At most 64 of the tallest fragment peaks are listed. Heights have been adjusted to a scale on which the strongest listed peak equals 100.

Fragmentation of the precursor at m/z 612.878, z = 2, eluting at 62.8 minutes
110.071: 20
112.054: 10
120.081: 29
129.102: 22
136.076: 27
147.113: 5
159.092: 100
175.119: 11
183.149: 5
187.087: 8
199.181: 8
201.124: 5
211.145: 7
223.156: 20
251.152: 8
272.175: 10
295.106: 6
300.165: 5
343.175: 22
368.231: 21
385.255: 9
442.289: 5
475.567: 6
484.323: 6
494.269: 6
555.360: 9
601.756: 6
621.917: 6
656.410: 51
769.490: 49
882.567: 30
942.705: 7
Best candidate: GVWLITAVPIR
Match probability: 99%
Modifications: none
Chemical formula: C59H97N15O13
Monoisotopic mass: 1223.7390 Da
Matched intensity: 63%
Bonds covered: 7 of 10
Protein: DNA mismatch repair protein MutL (mutL, S6A8S2)
Neutral mass: 1223.741 Da
Peak identities: 129.102 a2+; 159.092 immonium W; 175.119 y1+; 183.149 int PI-CO; 211.145 int PI; 343.175 b3+; 368.231 y3-NH3+; 385.255 y3+; 484.323 y4+; 555.360 y5+; 656.410 y6+; 769.490 y7+; 882.567 y8+

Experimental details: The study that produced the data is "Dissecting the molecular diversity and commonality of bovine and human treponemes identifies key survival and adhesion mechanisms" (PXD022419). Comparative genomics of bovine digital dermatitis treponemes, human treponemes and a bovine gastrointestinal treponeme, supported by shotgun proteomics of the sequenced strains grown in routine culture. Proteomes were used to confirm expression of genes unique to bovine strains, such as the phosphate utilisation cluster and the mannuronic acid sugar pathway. Recorded for this sample: organism: Treponema pedis; material: cell pellet. Proteins were proteolysed with trypsin. The peptides were measured on Q Exactive.